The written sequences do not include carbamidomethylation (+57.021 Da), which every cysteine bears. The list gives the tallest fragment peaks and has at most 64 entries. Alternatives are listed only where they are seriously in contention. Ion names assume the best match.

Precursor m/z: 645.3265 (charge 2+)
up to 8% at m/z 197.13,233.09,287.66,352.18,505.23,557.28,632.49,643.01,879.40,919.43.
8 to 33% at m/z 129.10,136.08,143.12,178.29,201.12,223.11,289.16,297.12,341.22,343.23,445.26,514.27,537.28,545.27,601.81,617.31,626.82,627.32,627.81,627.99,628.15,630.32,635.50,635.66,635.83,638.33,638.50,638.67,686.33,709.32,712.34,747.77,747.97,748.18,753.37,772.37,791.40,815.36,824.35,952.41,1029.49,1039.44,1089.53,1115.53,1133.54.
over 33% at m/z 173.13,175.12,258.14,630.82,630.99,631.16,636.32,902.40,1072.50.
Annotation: y1 175.12; y2 289.16; y3 445.26; y5^2+ 352.18; y9 1089.53; y9^2+ 545.27; y10^2+ 601.81; b2 201.12; b3 258.14; b10 1115.53; y4-NH3 557.28; y5-NH3 686.33; y6-NH3 815.36; y7-NH3 902.40; y9-NH3 1072.50; a2 173.13; p-H2O^2+ 636.32
Possible identities:
1) SLGLSEEERNR | near certain, 99%
Modified residues: none | Theoretical neutral mass: 1288.6371 Da | Precursor mass error: +1.0 ppm | Intensity explained: 39% | Bond coverage: 7 of 10 | Order not shown by the fragments: L4-E6

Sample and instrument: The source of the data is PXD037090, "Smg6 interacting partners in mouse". Biological source: Mus musculus. Sample conditions: material: chromatoid body from testis; genotype: Smg6 germ-cell conditional knockout (Ngn3-Cre); extract: DDX4 immunoprecipitation (chromatoid body isolation). Cleaved with trypsin. The fragmentation method was HCD, and the measurements were made on LTQ Orbitrap Elite.